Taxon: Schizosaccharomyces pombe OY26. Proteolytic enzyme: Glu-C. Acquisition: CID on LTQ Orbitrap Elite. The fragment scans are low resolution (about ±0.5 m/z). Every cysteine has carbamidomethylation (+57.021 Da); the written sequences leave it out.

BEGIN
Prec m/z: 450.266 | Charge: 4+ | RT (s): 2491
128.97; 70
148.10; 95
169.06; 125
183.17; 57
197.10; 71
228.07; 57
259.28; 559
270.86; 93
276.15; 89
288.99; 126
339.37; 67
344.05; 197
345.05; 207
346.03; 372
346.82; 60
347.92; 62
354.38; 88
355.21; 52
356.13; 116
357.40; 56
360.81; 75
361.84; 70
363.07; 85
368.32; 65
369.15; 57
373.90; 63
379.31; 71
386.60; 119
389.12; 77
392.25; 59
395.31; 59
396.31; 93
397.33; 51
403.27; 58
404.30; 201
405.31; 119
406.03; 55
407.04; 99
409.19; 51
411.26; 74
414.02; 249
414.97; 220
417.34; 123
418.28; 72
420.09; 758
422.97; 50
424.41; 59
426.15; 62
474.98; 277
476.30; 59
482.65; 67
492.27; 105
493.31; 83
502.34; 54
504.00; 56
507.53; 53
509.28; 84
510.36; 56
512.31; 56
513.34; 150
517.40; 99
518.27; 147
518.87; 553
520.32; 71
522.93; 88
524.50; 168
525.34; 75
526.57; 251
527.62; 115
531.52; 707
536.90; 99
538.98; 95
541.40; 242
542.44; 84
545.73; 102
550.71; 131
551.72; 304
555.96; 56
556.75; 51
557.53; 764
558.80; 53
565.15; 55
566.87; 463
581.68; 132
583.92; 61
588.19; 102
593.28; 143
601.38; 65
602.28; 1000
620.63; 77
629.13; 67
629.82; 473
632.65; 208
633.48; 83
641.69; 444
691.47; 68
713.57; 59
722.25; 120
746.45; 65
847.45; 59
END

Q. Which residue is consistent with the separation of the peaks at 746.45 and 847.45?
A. Spacing 101.00 -> threonine (T), residue mass 101.05.

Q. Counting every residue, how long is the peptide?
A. Peptide length = 16 residues.

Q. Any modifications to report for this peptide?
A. No modification to report.

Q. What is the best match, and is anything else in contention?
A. KVQGKPVLTTNDLKKE
Confidence in the match: 99%

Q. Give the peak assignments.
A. y1 148.10; b2 228.07; y2 276.15; b3 356.13; b4-H2O 395.31; b4-NH3 396.31; y3 404.30; y11(3+) 420.09; y8(2+) 474.98; y4 517.40; y14(3+) or b5-NH3 524.50; y9(2+) 531.52; b5 541.40; b5 isotope 542.44; y15(3+) 557.53; b11(2+) 583.92; y11(2+) 629.82; b12(2+) 641.69; y13(2+) 722.25; y6 746.45; y7 847.45